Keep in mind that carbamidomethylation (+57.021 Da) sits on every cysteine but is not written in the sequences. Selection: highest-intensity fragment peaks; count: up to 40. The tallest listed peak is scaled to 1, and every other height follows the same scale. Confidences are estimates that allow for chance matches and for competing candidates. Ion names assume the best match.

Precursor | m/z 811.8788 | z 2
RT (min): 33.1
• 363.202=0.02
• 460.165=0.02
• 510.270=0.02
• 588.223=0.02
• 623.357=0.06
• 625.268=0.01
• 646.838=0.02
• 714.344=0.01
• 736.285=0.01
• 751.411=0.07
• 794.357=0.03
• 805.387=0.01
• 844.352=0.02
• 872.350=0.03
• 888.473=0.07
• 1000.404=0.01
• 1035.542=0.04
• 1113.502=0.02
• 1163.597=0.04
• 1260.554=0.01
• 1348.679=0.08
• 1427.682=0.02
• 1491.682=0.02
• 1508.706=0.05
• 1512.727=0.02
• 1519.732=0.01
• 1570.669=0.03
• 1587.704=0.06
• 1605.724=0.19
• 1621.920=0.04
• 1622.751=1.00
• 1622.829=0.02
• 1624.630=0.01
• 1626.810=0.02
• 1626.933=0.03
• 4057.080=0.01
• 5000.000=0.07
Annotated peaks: y3 at 363.20, b4 at 460.17, y4 at 510.27, b5 at 588.22, y5 at 623.36, y6 at 751.41, a7 at 844.35, b7 at 872.35, y7 at 888.47, b8 at 1000.40, y8 at 1035.54, b9 at 1113.50, y9 at 1163.60, b10 at 1260.55, y11 at 1348.68, y12-NH3 at 1491.68, y12 at 1508.71, precursor at 1622.75
Proposed peptides:
1) NCGQQFHQLFTSR, 99%
Modified residues: only the fixed ones
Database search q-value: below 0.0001
Order taken from the database: G3-Q4, T11-R13

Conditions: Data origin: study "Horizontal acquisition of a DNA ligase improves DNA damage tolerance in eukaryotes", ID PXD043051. The sample was obtained from Adineta vaga. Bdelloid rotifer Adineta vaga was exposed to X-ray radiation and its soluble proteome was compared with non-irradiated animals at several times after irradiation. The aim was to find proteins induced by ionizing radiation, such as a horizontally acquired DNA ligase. The sample: material: whole animal soluble protein extract. Proteolysis was carried out with trypsin. Spectrometer: timsTOF Pro.